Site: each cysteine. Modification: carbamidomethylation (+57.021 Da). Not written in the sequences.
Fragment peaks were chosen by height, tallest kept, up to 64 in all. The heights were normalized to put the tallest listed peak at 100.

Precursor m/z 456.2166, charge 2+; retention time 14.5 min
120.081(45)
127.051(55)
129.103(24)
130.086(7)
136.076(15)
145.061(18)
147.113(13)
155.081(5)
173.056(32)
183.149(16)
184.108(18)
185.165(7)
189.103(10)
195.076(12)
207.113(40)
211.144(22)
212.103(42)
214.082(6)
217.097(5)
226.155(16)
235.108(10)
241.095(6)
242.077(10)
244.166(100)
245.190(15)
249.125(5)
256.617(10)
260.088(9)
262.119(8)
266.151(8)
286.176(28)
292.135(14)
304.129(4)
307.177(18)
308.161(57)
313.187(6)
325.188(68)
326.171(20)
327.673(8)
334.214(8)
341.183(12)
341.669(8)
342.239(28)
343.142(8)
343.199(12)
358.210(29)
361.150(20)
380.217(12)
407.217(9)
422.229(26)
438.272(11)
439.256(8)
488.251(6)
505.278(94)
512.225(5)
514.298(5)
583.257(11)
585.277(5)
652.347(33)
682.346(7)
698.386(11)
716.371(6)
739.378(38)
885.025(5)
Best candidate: GDSFFNPK
Posterior probability: 99%
Calculated mass: 910.4185 Da
Share of listed intensity explained: 40%
Bond coverage: 6 of 7
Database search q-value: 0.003
Source protein: Elongation factor 2 (EFT1, P32324)
Protein positions: 246-253
Species: Saccharomyces cerevisiae
Precursor neutral mass: 910.419 Da
Stretches of unproven order: G1-D2
Labelled peaks: 120.081: F immonium | 129.103: y1-H2O+ | 130.086: y1-NH3+ | 145.061: a2+ | 147.113: y1+ | 173.056: b2+ | 226.155: y2-H2O+ | 242.077: b3-H2O+ | 244.166: y2+ | 260.088: b3+ | 341.183: y3-NH3+ | 358.210: y3+ | 488.251: y4-NH3+ | 505.278: y4+ | 652.347: y5+ | 739.378: y6+

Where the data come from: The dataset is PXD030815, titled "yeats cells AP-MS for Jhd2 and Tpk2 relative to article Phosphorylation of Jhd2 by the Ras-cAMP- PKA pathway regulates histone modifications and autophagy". The specimen is from Saccharomyces cerevisiae. The sample: material: affinity-purified protein complexes from cell lysate; medium: YPD rich medium; time: grown to OD600 1.0; extract: anti-FLAG or IgG bead affinity purification, on-bead trypsin digest. Digestion of the proteins employed trypsin. The measurements used Q Exactive HF as the mass spectrometer and HCD for fragmentation.